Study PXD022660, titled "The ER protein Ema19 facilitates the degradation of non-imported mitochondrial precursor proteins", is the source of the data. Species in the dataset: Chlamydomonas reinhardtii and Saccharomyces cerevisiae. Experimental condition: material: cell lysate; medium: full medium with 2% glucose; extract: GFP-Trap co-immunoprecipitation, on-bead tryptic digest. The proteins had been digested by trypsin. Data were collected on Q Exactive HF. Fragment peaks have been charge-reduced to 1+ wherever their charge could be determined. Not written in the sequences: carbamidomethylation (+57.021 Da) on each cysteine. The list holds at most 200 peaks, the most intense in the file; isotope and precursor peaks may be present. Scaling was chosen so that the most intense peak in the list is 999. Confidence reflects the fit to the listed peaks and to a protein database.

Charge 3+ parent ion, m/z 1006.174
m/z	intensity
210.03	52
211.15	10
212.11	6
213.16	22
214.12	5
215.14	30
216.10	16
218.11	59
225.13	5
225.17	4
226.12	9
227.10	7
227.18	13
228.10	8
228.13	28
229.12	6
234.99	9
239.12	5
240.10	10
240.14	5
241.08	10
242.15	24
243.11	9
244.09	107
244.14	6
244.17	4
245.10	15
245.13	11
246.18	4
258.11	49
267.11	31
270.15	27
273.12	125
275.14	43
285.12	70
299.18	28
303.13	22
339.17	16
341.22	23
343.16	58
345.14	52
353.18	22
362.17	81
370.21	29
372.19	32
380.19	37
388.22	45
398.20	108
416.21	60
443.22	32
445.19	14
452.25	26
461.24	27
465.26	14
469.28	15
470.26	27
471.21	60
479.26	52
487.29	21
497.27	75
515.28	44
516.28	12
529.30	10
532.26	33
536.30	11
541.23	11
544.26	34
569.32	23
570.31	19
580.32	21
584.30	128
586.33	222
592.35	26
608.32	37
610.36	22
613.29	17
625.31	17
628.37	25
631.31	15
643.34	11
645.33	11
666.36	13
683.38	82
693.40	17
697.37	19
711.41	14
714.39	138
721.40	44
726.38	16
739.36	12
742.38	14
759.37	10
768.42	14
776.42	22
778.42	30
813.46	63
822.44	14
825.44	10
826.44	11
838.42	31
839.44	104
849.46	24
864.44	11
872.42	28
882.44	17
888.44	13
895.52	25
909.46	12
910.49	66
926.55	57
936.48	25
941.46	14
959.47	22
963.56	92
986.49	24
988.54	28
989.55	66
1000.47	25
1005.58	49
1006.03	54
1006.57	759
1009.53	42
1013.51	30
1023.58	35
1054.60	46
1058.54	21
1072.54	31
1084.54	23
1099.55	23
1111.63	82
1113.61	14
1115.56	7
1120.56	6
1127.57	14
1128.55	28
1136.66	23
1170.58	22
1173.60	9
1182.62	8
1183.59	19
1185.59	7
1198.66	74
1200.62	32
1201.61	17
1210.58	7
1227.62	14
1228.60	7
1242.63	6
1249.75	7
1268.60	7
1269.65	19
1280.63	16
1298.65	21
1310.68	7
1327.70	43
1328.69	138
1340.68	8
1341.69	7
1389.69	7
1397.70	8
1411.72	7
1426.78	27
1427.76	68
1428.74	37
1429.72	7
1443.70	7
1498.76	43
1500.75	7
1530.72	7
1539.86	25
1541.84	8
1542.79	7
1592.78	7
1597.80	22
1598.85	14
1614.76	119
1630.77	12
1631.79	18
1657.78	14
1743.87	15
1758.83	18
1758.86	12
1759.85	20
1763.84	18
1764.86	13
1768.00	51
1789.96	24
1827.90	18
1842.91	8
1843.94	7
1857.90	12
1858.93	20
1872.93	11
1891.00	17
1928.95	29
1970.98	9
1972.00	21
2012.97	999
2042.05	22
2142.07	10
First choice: GGSTIVLTDDVSLQNFMTHLQQVAVSGQA [90%]
PTMs: none
Bond coverage: 15 of 28
Protein: Protein transport protein SEC23 (SEC23, P15303)
Location: 740-768
Neutral mass: 3015.500 Da
Stretches of unproven order: G1-T4, T8-D10, F16-V23, Q28-A29
Assigned peaks:
- 218.11: y2 +QA
- 275.14: y3 +G
- 362.17: y4 +S
- 461.24: y5 +V
- 532.26: y6 +A
- 1630.77: y15
- 1758.86: y16 +Q
- 936.48: y17^2 +L
- 303.13: b4
- 416.21: b5 +I
- 515.28: b6 +V
- 628.37: b7 +L
- 959.47: b10 +TDD
- 1058.54: b11 +V
- 1500.75: b15
- 258.11: y3-NH3
- 345.14: y4-NH3
- 443.22: y5-H2O
- 742.38: y8-NH3
- 1120.56: y11-NH3
- 1498.76: y14-H2O
- 1242.63: y23-H2O^2
- 285.12: b4-H2O
- 398.20: b5-H2O
- 497.27: b6-H2O
- 610.36: b7-H2O
- 711.41: b8-H2O
- 826.44: b9-H2O
- 941.46: b10-H2O
- 1127.57: b12-H2O
- 1000.47: b19-NH3^2
- 1269.65: b24-H2O^2
- 388.22: a5
- 487.29: a6
- 1759.85: y16+i